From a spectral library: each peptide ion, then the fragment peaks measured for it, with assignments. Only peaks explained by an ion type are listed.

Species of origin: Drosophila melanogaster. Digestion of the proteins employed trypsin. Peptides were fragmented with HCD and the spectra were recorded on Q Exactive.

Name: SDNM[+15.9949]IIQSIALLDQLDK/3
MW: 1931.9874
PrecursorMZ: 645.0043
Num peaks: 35
101.071 414 imm. Q
129.102 325 y1-18
130.086 211 y1-17
147.113 331 y1
175.071 94 a2
203.065 87 b2
262.140 333 y2
298.212 81 int IAL
317.108 142 b3
357.177 384 int LDQ
375.222 195 y3
446.131 91 b4-18
464.145 509 b4
470.259 130 int LLDQ
485.277 76 y4-18
486.250 211 y4-17
503.281 310 y4
513.228 104 b5-64
549.231 333 a5
560.201 214 b5-17
577.227 452 b5
613.339 82 y11-18(2+)
618.309 698 y5
626.310 79 b6-64
673.291 110 b6-17
690.314 341 b6
731.394 800 y6
818.368 92 b7
844.481 530 y7
887.390 154 b8-18
888.382 116 b8-17
905.393 198 b8
915.516 999 y8
1028.583 87 y9
1115.624 125 y10
Estimated confidence: almost certain, 99%